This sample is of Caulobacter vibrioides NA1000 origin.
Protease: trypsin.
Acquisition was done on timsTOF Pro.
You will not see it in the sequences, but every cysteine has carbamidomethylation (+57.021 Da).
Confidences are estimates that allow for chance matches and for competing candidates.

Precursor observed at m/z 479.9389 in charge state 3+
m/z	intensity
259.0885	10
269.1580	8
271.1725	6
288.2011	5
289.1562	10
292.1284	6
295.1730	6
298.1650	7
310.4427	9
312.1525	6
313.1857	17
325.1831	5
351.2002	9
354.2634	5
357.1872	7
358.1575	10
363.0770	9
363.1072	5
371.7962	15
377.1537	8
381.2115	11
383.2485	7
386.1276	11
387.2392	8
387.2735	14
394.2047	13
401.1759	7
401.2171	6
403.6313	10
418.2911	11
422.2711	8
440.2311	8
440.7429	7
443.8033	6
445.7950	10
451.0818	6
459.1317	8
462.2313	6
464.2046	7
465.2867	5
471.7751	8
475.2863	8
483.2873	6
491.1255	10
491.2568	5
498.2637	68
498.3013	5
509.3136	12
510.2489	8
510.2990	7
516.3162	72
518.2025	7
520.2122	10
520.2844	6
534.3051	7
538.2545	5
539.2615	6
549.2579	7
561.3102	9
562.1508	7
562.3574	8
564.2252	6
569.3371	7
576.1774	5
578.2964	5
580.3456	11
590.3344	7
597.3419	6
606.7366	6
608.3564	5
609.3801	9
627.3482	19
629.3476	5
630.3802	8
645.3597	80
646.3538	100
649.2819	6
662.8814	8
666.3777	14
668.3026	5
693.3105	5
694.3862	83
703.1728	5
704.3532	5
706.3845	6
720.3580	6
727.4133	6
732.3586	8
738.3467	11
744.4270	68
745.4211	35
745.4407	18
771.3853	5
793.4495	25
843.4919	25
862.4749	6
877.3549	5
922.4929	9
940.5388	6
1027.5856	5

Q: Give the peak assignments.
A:
y2-NH3: 271.1725
y2: 288.2011
b6-H2O++: 289.1562
b6++: 298.1650
KPS internal: 313.1857
VEE internal: 358.1575
PSPV internal: 381.2115
y3: 387.2735
b4-NH3: 394.2047
b5: 498.2637
y4-H2O: 498.3013
y4: 516.3162
b6-NH3: 578.2964
y5-H2O: 627.3482
y5: 645.3597
b7: 694.3862
y6: 744.4270
b8: 793.4495
y7: 843.4919
b9: 922.4929
y8: 940.5388
y9: 1027.5856

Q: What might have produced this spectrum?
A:
1. NAKPSPVVEEVIR | 0.99

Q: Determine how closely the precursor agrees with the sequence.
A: Theoretical m/z 479.9402; mass error -2.7 ppm.

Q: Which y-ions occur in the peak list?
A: y2, y3, y4, y5, y6, y7, y8 and y9.